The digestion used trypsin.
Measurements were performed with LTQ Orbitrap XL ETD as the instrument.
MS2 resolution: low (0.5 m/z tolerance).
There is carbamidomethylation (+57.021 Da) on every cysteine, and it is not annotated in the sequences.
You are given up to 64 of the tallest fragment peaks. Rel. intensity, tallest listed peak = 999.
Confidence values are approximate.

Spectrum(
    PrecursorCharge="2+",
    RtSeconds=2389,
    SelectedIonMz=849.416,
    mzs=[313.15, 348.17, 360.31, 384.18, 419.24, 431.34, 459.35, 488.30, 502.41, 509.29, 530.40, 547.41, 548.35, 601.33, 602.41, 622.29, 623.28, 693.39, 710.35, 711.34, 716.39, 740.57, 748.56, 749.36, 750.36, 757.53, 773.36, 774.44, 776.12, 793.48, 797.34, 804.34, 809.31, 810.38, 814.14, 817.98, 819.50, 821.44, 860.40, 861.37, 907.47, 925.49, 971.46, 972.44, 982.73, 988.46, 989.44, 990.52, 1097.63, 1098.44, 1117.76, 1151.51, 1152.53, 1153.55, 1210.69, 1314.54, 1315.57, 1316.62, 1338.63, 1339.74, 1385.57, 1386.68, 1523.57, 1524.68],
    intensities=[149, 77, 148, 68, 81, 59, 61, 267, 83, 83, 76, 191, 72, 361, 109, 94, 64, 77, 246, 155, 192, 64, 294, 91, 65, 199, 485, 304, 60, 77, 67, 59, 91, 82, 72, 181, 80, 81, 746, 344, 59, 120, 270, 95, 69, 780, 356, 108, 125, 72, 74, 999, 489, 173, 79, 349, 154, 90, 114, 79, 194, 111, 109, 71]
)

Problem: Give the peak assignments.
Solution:
y3 +NAR: 360.31
y4 +Q: 488.30
y5 +L: 601.33
y6 +D: 716.39
y7 +G: 773.36
y8 +S: 860.40
y9 +Q: 988.46
y10 +Y: 1151.51
y11 +Y: 1314.54
y12 +A: 1385.57
y13 2+ +Q: 757.53
b3 +LAQ: 313.15
b4 +A: 384.18
b5 +Y: 547.41
b6 +Y: 710.35
b8 +QS: 925.49
b11 +GDL: 1210.69
b12 +Q: 1338.63
b14 +NA: 1523.57
y9-NH3: 971.46
y13-H2O 2+: 748.56
b5-NH3: 530.40
b7-NH3: 821.44
b8-H2O: 907.47
b5 13C: 548.35
y5 13C: 602.41
y7 13C: 774.44
y8 13C: 861.37
y9-NH3 13C: 972.44
y9 13C: 989.44
y10 13C: 1152.53
y11 13C: 1315.57
b12 13C: 1339.74
y12 13C: 1386.68
b14 13C: 1524.68

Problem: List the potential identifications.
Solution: LAQAYYQSGDLQNAR, 99%

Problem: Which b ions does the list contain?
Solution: b3, b4, b5, b6, b8, b11, b12 and b14.

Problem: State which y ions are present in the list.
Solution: y3, y4, y5, y6, y7, y8, y9, y10, y11, y12 and y13.

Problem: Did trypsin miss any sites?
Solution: There are none.

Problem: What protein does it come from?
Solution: Uncharacterized protein (TCDM_02894, V5DLL6), residues 236 to 250.